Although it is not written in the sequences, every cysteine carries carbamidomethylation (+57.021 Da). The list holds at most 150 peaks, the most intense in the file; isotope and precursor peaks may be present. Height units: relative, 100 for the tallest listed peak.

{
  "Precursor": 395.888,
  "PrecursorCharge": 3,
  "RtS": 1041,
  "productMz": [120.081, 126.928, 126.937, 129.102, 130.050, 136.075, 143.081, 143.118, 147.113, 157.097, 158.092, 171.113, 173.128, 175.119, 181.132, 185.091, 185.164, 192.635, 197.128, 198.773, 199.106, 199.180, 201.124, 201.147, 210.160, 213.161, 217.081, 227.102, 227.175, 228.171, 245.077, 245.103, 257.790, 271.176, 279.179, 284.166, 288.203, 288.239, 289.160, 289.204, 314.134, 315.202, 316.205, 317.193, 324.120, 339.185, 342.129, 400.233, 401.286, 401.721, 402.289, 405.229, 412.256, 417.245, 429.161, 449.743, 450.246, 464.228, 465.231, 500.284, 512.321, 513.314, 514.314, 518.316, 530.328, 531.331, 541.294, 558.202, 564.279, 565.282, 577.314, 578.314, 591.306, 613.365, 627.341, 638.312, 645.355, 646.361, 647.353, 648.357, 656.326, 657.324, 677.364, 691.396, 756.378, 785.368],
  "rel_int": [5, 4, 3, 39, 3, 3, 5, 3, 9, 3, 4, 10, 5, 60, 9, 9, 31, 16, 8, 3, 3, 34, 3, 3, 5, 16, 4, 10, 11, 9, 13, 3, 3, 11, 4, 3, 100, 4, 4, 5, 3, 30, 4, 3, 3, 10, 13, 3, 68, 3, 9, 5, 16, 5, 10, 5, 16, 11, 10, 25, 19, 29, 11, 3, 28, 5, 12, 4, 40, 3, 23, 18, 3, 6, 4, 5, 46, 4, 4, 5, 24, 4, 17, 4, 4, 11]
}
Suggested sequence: KVSPEDEIIR 0.99
Modified residues: none; Elemental formula: C51H88N14O18; Theoretical neutral mass: 1184.6401 Da; Intensity explained: 58%; Backbone bonds with an ion: 8 of 9; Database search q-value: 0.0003; Source protein: cAMP-dependent protein kinase type II regulatory subunit (AWC38_SpisGene9790, A0A2B4S6N7); Position in protein: 148-157; Measured neutral mass: 1184.642 Da
Peak identities: 288.203 = y2; 401.286 = y3; 175.119 = y1; 645.355 = y5; 199.180 = internal II-CO; 315.202 = b3; 530.328 = y4; 656.326 = b6; 512.321 = y4-H2O; 412.256 = b4; 192.635 = y3-NH3²⁺; 342.129 = internal PED; 245.077 = internal ED; 541.294 = b5; 785.368 = b7; 271.176 = y2-NH3; 227.175 = internal II; 429.161 = internal SPED; 227.102 = internal PE; 402.289 = y3+i; 228.171 = b2; 185.091 = internal SP; 531.331 = y4+i; 638.312 = b6-H2O; 289.204 = y2+i; 210.160 = b2-H2O; 646.361 = y5+i; 627.341 = y5-H2O; 217.081 = internal ED-CO; 158.092 = y1-NH3; 316.205 = b3+i; 657.324 = b6+i; 199.106 = internal PE-CO; 324.120 = internal PED-H2O; 201.147 = y3²⁺; 157.097 = internal SP-CO; 314.134 = internal SPE

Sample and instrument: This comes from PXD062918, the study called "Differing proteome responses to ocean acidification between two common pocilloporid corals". The origin of the sample is Stylophora pistillata. Sample details: material: whole body tissue; treatment: seawater pCO2 ~940 ppm; time: 62 days; medium: seawater at 28 C; method: Q Exactive HF, label-free. Protein cleavage by trypsin. Ions fragmented via HCD.